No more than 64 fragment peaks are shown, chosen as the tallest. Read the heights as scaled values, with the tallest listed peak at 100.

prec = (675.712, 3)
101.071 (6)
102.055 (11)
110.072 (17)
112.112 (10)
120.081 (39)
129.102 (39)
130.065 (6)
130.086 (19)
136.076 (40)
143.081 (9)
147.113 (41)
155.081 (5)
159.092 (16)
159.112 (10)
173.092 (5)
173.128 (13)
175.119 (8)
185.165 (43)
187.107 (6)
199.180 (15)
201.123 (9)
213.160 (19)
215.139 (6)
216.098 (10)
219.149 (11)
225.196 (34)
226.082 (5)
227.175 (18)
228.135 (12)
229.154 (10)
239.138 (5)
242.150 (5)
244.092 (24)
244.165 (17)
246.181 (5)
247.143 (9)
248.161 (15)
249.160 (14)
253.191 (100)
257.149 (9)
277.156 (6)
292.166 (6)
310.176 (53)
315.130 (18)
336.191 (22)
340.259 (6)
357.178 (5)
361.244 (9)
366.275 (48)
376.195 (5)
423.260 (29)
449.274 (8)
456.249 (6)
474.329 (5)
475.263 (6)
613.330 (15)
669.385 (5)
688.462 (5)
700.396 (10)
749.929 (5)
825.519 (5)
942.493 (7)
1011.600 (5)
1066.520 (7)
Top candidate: VLNEAVGALM[Oxidation]WHTIILTK
Confidence: 0.99
Matched intensity: 38%
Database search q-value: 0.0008
Taxon: Drosophila melanogaster
Order taken from the database: V1-L2, N3-E4, G7-M10, T13-I14
Annotation:
310.176 → b3-NH3
185.165 → a2
147.113 → y1
129.102 → y1-H2O
213.160 → b2
130.086 → y1-NH3
315.130 → int. NEA
110.072 → imm H
159.092 → imm W
248.161 → y2
228.135 → int. AVG
102.055 → imm E
229.154 → y4-NH3++
700.396 → y12++
361.244 → y3
340.259 → int. IIL
456.249 → b4
1011.600 → y8
357.178 → int. LNE
825.519 → y7
474.329 → y4
749.929 → y13++
688.462 → y6
242.150 → int. GAL

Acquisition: The specimen is from Drosophila melanogaster. The protease here was trypsin. Instrument and fragmentation method: Q Exactive, HCD.